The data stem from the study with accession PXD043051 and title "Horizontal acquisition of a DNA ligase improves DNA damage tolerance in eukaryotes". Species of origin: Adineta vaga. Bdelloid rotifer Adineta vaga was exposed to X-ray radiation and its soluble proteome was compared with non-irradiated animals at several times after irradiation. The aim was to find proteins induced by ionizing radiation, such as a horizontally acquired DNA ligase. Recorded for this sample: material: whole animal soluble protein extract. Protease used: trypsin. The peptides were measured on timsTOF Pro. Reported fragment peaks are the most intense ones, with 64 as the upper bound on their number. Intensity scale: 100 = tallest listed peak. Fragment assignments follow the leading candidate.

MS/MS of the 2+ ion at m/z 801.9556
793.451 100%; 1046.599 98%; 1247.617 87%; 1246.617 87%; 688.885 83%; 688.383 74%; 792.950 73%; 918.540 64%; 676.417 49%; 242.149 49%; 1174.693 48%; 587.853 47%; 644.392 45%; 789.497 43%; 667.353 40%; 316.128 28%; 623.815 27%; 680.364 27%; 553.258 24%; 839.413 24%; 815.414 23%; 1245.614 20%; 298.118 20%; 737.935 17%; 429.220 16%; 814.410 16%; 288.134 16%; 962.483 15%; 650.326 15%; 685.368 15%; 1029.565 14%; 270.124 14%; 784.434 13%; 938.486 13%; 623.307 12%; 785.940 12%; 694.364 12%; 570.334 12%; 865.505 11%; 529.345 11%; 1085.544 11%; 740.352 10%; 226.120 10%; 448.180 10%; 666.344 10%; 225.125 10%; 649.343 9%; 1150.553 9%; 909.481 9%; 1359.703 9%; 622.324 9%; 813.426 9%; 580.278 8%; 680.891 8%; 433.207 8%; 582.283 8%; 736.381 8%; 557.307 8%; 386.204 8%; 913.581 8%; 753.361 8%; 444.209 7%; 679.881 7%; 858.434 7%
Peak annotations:
m/z 529.35: y(4)
m/z 676.42: y(5)
m/z 789.50: y(6)
m/z 918.54: y(7)
m/z 1046.60: y(8)
m/z 1174.69: y(9)
m/z 587.85: y(9)++
m/z 644.39: y(10)++
m/z 316.13: b(2)
m/z 557.31: b(4)
m/z 685.37: b(5)
m/z 814.41: b(6)
m/z 1029.57: y(8)-NH3
m/z 298.12: b(2)-H2O
m/z 667.35: b(5)-H2O
m/z 909.48: b(7)-H2O
m/z 288.13: a(2)
m/z 792.95: parent-H2O++
m/z 242.15: int QL
m/z 386.20: int KQE
m/z 793.45: parent-H2O++ M+1
Putative IDs:
1. EWIKQEIFQLLR: 99%
Formula: C76H119N19O19 | Mass error: +2.3 ppm | Cleavages seen: 7 of 11 | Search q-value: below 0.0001 | Residues the ladder does not order: E1-W2, Q9-R12